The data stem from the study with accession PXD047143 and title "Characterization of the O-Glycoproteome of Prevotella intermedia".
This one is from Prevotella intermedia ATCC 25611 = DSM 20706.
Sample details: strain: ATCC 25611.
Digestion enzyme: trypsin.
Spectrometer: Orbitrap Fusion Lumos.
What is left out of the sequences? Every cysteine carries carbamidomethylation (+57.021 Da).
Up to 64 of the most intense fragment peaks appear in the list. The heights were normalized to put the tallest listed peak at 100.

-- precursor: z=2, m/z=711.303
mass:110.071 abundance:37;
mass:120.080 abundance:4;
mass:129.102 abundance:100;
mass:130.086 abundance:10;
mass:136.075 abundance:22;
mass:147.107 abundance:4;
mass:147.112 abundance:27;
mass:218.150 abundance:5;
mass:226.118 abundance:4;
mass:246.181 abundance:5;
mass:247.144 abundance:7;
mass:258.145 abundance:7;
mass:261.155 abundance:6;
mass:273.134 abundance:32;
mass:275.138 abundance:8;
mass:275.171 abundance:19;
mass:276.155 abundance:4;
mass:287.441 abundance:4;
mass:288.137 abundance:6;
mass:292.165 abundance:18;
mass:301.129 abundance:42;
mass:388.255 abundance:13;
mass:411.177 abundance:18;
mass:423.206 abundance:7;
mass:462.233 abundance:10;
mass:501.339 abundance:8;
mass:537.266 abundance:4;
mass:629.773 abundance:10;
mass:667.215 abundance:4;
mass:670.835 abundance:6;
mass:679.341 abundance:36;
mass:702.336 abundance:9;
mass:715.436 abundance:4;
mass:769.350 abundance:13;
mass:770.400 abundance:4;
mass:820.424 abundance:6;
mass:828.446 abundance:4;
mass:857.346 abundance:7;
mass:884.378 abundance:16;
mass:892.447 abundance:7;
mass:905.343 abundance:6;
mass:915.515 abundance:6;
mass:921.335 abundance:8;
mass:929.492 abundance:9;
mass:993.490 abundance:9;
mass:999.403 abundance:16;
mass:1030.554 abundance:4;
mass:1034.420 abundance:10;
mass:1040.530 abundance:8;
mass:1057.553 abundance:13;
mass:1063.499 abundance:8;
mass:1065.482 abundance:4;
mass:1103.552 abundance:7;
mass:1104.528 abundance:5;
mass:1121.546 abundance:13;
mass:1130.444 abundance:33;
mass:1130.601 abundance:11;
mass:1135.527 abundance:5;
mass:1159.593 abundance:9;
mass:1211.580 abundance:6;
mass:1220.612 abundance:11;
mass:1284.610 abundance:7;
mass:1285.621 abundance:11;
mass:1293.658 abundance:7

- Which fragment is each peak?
  - 147.112: y1 +K
- 276.155: y2 +E
- 462.233: y3 +W
- 769.350: y6 +GSY
- 884.378: y7 +N(deam)
- 999.403: y8 +D
- 1130.444: y9 +M
- 629.773: y10²⁺ +K
- 292.165: b2 +YK
- 423.206: b3 +M
- 129.102: y1-H2O
- 130.086: y1-NH3
- 258.145: y2-H2O
- 275.138: b2-NH3
- 136.075: imm(Y)

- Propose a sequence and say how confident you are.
  YKMDN(deam)GSYWEK
Match probability: 99%
Close rivals: none in contention